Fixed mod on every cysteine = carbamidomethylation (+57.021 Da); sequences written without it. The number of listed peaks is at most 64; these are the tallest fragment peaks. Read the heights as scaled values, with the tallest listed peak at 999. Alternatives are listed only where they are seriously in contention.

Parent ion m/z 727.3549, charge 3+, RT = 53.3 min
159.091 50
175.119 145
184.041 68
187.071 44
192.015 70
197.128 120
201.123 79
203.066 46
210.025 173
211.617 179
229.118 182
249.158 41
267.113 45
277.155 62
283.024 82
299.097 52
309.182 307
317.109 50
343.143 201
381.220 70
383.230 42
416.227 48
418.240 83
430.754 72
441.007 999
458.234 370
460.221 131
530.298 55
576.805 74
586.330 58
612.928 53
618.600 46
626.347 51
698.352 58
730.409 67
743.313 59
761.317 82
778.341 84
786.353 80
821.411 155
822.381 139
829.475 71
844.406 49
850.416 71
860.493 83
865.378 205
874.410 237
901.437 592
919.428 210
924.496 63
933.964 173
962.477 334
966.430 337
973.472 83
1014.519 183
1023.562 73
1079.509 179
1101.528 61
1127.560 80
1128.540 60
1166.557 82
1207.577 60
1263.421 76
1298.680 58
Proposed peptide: KACNDATLVQITSNMDSVGR [90%]
Calculated monoisotopic mass: 2179.0362 Da; Matched intensity: 22%; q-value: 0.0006; Taxon: Homo sapiens; Observed mass: 2179.043 Da; Order taken from the database: K1-T7, N14-D16, S17-G19
Marked peaks:
- y1, 175.12
- b3-NH3, 343.14
- y4, 418.24
- b7-H2O, 743.31
- b7, 761.32
- y7, 778.34
- y8, 865.38
- b8, 874.41
- y9, 966.43
- b9, 973.47
- y10, 1079.51
- b10, 1101.53
- y11, 1207.58

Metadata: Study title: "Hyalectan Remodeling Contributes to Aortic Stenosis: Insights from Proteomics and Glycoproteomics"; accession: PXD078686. In terms of species, the sample is from Homo sapiens. Human aortic valve leaflets from heart transplant donors (controls) and from patients with calcific aortic valve disease, the latter split into noncalcified and calcified regions, were profiled by extracellular matrix proteomics to study hyalectan remodelling. This dataset holds the guanidine hydrochloride (core matrisome) extracts. The enzyme used for digestion was trypsin. Mass spectrometer Q Exactive HF, fragmentation HCD.